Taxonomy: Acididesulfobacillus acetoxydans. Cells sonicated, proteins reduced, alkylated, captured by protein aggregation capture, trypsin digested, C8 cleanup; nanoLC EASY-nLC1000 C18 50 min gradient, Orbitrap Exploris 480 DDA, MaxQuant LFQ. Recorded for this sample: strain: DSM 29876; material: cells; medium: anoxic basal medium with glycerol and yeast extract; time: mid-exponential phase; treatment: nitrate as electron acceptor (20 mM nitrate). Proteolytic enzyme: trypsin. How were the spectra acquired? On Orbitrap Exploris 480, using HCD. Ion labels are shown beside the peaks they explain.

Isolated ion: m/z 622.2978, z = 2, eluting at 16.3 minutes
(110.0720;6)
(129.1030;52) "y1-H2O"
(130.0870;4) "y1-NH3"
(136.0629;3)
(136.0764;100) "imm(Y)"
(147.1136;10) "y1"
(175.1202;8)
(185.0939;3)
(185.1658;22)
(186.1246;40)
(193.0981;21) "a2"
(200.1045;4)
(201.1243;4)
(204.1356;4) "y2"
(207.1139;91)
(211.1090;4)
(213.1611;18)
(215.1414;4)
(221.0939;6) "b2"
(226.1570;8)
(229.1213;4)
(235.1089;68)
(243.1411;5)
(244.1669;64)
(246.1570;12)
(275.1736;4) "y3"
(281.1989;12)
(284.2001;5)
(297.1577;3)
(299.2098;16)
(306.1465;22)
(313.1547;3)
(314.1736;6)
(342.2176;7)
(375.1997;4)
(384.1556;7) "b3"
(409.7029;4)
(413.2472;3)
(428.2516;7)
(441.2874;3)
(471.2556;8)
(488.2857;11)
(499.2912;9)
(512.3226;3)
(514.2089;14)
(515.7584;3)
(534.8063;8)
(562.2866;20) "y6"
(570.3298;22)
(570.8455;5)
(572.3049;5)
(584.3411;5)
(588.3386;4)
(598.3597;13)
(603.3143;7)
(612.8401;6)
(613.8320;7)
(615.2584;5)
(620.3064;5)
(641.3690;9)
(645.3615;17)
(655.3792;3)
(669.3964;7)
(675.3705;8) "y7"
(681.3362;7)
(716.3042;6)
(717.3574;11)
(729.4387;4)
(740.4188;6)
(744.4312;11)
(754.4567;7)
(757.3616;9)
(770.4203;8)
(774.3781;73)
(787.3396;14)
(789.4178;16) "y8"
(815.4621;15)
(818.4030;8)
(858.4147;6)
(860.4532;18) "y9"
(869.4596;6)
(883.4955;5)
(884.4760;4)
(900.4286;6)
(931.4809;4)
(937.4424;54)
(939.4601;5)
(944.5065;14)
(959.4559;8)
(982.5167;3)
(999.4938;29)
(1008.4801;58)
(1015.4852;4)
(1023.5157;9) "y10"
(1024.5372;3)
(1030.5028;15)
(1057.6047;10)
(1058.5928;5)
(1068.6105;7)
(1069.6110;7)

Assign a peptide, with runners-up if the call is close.
GYYANLGTEAGK
Certainty: fairly confident
Not ruled out: AYAYGNDLEAR at M+1 - doubtful
Another sequence also explains some of the peaks.
Looks chimeric with: GKIEAVGGKVEVG [z=2] - 186.12 [b2] | 299.21 [b3] | 428.25 [b4] | 499.29 [b5] | 588.34 [y6] | 598.36 [b6] | 645.36 [y7] | 655.38 [b7] | 744.43 [y8] | 815.46 [y9] | 944.51 [y10] | 1068.61 [b11]